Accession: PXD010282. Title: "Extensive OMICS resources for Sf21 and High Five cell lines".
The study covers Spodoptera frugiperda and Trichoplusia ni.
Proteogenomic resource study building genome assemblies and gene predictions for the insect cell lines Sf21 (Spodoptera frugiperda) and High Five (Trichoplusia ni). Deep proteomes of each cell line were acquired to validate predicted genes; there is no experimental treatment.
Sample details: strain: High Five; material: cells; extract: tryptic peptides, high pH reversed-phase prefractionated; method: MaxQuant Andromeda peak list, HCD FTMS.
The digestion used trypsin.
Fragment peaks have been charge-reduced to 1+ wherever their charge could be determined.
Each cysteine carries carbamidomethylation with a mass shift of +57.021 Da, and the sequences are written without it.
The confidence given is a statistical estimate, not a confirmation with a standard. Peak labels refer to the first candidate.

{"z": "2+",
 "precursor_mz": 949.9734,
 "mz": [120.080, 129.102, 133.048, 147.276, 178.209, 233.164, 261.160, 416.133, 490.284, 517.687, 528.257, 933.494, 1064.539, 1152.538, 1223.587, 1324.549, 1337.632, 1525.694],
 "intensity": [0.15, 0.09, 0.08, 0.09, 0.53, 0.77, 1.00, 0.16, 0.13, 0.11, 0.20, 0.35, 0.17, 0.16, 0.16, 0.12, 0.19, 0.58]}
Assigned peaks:
m/z 490.284: y4
m/z 933.494: y8
m/z 1064.539: y9
m/z 1337.632: y12
m/z 1525.694: y14
m/z 261.160: b2
m/z 129.102: y1-H2O
m/z 233.164: a2
m/z 120.080: immonium F
Best candidate: IFISTDASMSELNTLEK (prob. 0.90)
Elemental formula: C82H135N19O30S
Monoisotopic mass: 1897.9343 Da
Precursor mass error: -1.1 ppm
Intensity explained: 68%
Cleavages seen: 6 of 16
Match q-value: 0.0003
Organism: Trichoplusia ni
Stretches of unproven order: I1-F2, S4-T5, D6-S8, S10-N13, T14-K17